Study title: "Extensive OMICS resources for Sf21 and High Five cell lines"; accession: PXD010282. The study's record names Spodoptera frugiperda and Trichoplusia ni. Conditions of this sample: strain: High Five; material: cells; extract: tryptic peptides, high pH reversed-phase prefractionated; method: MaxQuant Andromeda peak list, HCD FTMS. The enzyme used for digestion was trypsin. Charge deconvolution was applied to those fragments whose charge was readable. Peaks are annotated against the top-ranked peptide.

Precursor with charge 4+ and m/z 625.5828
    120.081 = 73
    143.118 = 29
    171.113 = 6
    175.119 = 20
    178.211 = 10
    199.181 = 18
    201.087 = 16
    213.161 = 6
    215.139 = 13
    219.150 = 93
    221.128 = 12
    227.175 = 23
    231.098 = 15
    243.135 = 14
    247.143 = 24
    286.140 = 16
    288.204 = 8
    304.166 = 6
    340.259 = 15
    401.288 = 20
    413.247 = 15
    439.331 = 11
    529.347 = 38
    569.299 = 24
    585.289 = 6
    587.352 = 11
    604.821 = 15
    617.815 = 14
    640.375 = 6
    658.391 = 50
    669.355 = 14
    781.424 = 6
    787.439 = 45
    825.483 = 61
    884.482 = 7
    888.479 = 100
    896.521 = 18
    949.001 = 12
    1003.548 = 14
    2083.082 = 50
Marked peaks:
- 888.479: y7
- 219.150: a2
- 120.081: immonium F
- 658.391: y5
- 2083.082: y18
- 787.439: y6
- 529.347: y4
- 143.118: internal GI-CO
- 247.143: b2
- 227.175: internal LL
- 401.288: y3
- 175.119: y1
- 199.181: internal LL-CO
- 286.140: internal GID
- 201.087: internal AE
- 231.098: internal TE
- 215.139: internal IT
- 949.001: y16++
- 288.204: y2
- 884.482: y15++
- 213.161: internal VI
- 304.166: b3
- 171.113: internal GI
- 640.375: y5-H2O
ID: FVGIDAEVIKHDSSITEEQLLR (confident)
Calculated mass: 2498.3017 Da
Explained intensity: 73%
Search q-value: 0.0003
Organism: Trichoplusia ni